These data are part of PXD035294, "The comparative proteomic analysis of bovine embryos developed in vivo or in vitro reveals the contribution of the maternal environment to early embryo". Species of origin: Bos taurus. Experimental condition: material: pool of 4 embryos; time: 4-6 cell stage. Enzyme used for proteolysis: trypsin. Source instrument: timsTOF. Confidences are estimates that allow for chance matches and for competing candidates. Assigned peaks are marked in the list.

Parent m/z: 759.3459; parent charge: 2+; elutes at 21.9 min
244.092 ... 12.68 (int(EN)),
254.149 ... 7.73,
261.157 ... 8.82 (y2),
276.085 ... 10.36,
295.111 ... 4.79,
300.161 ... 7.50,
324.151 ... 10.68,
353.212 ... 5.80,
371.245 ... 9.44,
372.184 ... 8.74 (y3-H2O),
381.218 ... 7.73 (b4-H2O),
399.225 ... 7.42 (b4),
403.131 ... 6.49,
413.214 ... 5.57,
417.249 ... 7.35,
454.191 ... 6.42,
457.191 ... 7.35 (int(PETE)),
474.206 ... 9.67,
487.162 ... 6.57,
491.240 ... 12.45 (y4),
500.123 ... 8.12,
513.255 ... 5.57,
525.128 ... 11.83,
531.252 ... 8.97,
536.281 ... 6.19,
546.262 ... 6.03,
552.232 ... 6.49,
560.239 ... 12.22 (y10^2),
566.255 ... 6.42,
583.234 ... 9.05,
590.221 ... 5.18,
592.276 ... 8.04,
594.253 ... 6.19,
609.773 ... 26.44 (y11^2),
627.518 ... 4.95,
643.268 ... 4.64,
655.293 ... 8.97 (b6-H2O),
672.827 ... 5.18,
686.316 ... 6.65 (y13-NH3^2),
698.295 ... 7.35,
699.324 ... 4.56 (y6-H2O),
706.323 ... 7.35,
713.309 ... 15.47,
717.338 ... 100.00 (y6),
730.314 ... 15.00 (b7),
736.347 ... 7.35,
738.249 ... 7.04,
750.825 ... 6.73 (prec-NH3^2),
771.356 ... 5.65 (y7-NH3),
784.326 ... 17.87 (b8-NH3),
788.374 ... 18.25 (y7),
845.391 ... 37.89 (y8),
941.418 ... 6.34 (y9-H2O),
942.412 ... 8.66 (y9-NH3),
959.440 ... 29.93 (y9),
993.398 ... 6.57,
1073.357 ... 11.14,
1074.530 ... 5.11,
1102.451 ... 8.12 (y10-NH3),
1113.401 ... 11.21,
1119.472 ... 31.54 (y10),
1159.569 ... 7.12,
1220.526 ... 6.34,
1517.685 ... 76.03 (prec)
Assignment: EGLVC[Carbamidomethyl]NGAPETENK (prob. 99%)
Modifications: carbamidomethylation on C5 | Elemental formula: C61H100N18O25S | Theoretical neutral mass: 1516.6828 Da | Mass error: -3.6 ppm | Explained intensity: 62% | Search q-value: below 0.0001 | Protein: phosphatidylinositol-3,5-bisphosphate 3-phosphatase (MTMR3, A0A3Q1MNY6) | Residues: 918-931 | Organism: Bos taurus